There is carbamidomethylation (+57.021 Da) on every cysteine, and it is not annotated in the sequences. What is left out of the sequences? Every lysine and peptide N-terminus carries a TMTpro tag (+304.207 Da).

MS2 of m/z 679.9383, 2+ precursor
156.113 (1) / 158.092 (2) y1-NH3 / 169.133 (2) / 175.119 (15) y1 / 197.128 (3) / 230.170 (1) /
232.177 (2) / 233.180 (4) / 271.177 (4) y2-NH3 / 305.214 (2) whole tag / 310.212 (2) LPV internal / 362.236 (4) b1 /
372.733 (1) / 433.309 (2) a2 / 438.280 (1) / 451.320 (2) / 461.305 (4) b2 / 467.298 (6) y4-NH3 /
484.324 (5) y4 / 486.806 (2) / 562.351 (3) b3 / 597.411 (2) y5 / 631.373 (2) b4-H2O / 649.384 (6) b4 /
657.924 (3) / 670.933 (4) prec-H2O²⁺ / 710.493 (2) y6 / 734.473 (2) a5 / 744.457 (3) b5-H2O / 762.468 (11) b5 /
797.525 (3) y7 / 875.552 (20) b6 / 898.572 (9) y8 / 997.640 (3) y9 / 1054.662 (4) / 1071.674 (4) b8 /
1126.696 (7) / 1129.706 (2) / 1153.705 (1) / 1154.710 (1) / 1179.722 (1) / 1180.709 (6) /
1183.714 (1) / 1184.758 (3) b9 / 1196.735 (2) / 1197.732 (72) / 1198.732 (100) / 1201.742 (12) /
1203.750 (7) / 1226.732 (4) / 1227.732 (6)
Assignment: GVTSILPVLR
Match confidence: very strong, 99%
Next best: -
Modifications: only the fixed ones
Chemical formula: C56[13C]7H112N14[15N]2O16
Calculated monoisotopic mass: 1357.8618 Da
Precursor error: +0.2 ppm
Share of listed intensity explained: 33%
Cleavages seen: 8 of 9
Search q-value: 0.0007
Protein: Stalled ribosome sensor GCN1 (Gcn1, E9PVA8)
Protein positions: 2260-2269
Protein's organism: Mus musculus
Precursor neutral mass: 1357.862 Da
Residues the ladder does not order: P7-V8

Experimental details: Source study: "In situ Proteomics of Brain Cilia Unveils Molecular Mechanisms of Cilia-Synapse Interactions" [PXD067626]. The sample was taken from Mus musculus. Recorded for this sample: extract: streptavidin-enriched biotinylated proteins; fraction: fraction 11. Cleaved with trypsin. Fragmentation mode: HCD.